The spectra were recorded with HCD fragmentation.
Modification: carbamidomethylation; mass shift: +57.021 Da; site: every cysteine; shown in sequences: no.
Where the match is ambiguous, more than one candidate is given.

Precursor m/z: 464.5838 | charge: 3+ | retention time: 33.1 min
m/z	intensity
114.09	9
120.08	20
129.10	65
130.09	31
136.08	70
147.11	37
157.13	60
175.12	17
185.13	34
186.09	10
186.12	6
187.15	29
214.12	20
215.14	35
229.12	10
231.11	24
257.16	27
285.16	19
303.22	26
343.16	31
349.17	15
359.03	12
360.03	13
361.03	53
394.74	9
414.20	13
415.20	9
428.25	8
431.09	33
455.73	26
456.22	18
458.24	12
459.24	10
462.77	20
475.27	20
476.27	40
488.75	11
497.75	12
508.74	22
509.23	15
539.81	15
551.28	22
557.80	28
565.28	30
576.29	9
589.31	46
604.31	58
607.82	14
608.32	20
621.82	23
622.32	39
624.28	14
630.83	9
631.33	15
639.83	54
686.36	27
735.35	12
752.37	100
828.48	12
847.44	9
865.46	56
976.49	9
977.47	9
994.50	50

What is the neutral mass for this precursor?
1390.730 Da, the result of (m/z minus 1.00728) times 3.

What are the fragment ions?
147.11 -> y1 +K, 303.22 -> y2 +R, 475.27 -> y4 +GD, 589.31 -> y5 +N, 752.37 -> y6 +Y, 865.46 -> y7 +I, 994.50 -> y8 +E, 497.75 -> y8++, 604.31 -> y11++ +GGV, 639.83 -> y12++ +A, 185.13 -> b2 +IA, 129.10 -> y1-H2O, 130.09 -> y1-NH3, 735.35 -> y6-NH3, 847.44 -> y7-H2O, 976.49 -> y8-H2O, 977.47 -> y8-NH3, 488.75 -> y8-H2O++, 630.83 -> y12-H2O++, 157.13 -> a2, 186.09 -> AGG internal, 214.12 -> GGV internal, 229.12 -> VE internal, 285.16 -> AGGV internal, 343.16 -> GGVE internal, 136.08 -> Imm-Y

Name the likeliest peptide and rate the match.
IAGGVEIYNGDRK (confidence 99%)

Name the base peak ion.
What appears at m/z 752.37 is y6, namely the last 6 residues (YNGDRK), charge 1+.

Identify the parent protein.
V-type proton ATPase subunit E 1 (ATP6V1E1, P36543), residues 177 to 189.

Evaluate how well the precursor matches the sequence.
Error +6.5 ppm vs. calculated m/z 464.5808.